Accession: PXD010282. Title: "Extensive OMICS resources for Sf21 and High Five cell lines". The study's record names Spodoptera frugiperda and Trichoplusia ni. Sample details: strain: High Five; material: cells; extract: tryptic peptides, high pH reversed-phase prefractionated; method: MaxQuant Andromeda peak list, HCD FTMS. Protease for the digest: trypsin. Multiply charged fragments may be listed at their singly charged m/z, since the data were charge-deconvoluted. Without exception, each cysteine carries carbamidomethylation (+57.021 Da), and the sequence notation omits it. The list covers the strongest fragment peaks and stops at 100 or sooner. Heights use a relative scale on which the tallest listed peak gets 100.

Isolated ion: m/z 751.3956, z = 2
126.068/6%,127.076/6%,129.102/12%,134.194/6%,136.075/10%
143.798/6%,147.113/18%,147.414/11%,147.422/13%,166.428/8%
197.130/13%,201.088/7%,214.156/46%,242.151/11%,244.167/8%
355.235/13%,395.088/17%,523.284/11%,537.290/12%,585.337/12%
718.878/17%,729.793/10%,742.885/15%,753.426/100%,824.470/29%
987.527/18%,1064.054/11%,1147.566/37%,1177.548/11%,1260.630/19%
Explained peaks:
| m/z | ion |
|---|---|
| 147.113 | y1 |
| 244.167 | y2 |
| 585.337 | y5 |
| 753.426 | y7 |
| 824.470 | y8 |
| 987.527 | y9 |
| 1147.566 | y10 |
| 1260.630 | y11 |
| 242.151 | b2 |
| 355.235 | b3 |
| 129.102 | y1-H2O |
| 214.156 | a2 |
| 742.885 | prec-NH3^2 |
| 136.075 | imm Y |
Best candidate: QLLCYAPAVQNPK
Chance of being right: 99%
Alternative assignments: none
Mods: only the fixed ones
Chemical formula: C67H108N18O19S
Monoisotopic mass: 1500.7759 Da
Intensity explained: 68%
Bond coverage: 8 of 12
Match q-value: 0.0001
Precursor neutral mass: 1500.777 Da